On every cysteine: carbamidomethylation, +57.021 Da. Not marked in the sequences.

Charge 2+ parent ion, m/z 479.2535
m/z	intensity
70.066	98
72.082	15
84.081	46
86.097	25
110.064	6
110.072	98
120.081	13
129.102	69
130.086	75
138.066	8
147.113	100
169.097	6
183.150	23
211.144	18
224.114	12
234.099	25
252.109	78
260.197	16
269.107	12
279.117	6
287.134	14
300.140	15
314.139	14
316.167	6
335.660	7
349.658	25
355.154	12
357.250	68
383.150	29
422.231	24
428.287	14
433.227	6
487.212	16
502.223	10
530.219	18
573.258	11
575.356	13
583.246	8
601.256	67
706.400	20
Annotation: 147.11 (y1), 260.20 (y2), 357.25 (y3), 428.29 (y4), 575.36 (y5), 706.40 (y6), 422.23 (y7^2+), 252.11 (b3), 383.15 (b4), 530.22 (b5), 601.26 (b6), 349.66 (b7^2+), 129.10 (y1-H2O), 130.09 (y1-NH3), 234.10 (b3-H2O), 583.25 (b6-H2O), 224.11 (a3), 355.15 (a4), 502.22 (a5), 573.26 (a6), 169.10 (int AP), 183.15 (int PL-CO), 211.14 (int PL), 269.11 (int HM), 279.12 (int MF), 316.17 (int FAP), 487.21 (int HMFA), 70.07 (immonium P), 84.08 (immonium K-NH3), 86.10 (immonium L/I), 110.07 (immonium H), 120.08 (immonium F)
Plausible peptides:
1) GGHMFAPLK (high)
Mods: none
Calculated mass: 956.4902 Da
Precursor error: +2.3 ppm
Explained intensity: 93%
Cleavages seen: 7 of 8
Source protein: Large ribosomal subunit protein uL4 (rpl-4, O02056)
Stretches of unproven order: none

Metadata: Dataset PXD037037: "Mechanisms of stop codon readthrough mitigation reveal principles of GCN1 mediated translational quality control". Species listed for the study: Caenorhabditis elegans and Homo sapiens. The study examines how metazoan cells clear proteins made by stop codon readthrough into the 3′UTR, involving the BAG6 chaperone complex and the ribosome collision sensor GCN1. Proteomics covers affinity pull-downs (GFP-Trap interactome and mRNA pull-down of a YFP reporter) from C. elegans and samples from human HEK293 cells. Proteins were cut into peptides with trypsin. Acquisition details: instrument Q Exactive HF, fragmentation HCD.